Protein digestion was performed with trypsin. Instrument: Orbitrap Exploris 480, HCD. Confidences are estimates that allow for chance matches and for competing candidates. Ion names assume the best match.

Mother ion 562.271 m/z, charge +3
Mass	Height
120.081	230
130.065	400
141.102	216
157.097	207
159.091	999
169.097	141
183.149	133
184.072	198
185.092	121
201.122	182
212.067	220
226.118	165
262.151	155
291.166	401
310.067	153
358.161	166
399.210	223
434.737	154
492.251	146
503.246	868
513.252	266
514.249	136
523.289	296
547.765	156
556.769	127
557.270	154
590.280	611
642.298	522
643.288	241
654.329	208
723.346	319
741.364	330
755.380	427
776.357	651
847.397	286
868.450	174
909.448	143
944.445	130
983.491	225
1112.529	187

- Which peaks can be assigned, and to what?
  159.09 W immonium, 503.25 y5, 776.36 y7, 590.28 y6, 291.17 y3, 741.36 b7, 723.35 b7-H2O, 523.29 b5, 847.40 y8, 141.10 internal PA-CO, 654.33 b6, 157.10 a2, 226.12 internal PQ, 909.45 b9, 169.10 internal PA, 944.45 y9, 185.09 b2

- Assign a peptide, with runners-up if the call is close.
  SPQPLMSPAWSPDGSK [0.99]

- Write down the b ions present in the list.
  b2, b5, b6, b7 and b9.

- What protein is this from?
  Tol-Pal system protein TolB (tolB, P0A857, Escherichia coli), residues 198 to 213.